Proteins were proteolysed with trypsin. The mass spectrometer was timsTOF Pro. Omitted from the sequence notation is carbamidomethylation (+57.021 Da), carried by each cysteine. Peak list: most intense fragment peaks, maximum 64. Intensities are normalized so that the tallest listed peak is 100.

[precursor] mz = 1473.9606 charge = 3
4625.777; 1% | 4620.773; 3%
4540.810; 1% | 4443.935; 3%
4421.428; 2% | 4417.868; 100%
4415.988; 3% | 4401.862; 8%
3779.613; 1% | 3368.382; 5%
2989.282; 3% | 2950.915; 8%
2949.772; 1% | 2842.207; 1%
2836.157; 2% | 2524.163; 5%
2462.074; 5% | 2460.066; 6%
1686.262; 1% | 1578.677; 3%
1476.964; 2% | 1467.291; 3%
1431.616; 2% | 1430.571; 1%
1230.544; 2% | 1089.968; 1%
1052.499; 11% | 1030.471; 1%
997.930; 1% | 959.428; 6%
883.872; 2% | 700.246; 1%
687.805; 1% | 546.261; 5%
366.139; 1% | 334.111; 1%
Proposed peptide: SSPQAPDQLQPCFQTDCPPSWEVGEFGPCSAPCGVGEQGR (very likely, 90%)
Chemical formula: C186H275N53O65S4; Monoisotopic mass: 4418.8725 Da; Error: -2.8 ppm; Intensity explained: 24%; Bonds covered: 10 of 39; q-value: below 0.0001; Precursor neutral mass: 4418.860 Da
Fragment ions:
1052.50	b10
2460.07	y23
959.43	y9
3368.38	y30
546.26	y5
1578.68	y15
2989.28	b26
1230.54	y23(2+)
1431.62	y14
2836.16	y26
1030.47	y10
1089.97	y20(2+)
2842.21	b25
687.81	y13(2+)